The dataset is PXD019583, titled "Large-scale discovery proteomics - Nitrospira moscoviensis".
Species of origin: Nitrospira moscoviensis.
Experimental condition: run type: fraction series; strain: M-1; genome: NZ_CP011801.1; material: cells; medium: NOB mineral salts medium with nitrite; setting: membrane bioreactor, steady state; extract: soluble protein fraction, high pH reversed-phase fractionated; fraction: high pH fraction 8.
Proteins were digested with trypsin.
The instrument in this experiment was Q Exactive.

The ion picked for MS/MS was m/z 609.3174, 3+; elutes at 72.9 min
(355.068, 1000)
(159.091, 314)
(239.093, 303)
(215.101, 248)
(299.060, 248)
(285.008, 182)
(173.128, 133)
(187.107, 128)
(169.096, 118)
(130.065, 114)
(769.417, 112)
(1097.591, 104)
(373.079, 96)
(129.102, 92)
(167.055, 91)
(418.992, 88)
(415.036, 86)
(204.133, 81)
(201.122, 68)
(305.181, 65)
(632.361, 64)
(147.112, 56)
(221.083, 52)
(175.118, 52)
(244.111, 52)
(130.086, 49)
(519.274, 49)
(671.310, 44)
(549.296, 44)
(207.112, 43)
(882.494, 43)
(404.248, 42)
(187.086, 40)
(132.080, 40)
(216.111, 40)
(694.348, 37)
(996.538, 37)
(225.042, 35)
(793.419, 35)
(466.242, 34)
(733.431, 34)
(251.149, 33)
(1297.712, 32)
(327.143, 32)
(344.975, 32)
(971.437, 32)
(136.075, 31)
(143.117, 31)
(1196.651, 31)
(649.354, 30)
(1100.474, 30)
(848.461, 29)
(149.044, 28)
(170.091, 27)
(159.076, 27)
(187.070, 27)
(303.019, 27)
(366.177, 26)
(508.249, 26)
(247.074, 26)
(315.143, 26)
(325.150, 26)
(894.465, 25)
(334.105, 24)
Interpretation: VDAGWTVTNIHLDVTGK
Confidence in the match: 99%
Calculated mass: 1824.9370 Da
Mass error: -3.6 ppm
Matched intensity: 32%
Bond coverage: 13 of 16
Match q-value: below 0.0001
Species: Nitrospira moscoviensis
Measured neutral mass: 1824.930 Da
Ions assigned:
mz,ion
129.102,y_1-18
130.086,y_1-17
147.112,y_1
159.091,immonium W
187.107,a_2
204.133,y_2
215.101,b_2
305.181,y_3
315.143,internal-AGW
325.150,b_4-18
366.177,internal-HLD
404.248,y_4
519.274,y_5
549.296,y_10^2
632.361,y_6
649.354,y_12^2
769.417,y_7
882.494,y_8
996.538,y_9
1097.591,y_10
1196.651,y_11
1297.712,y_12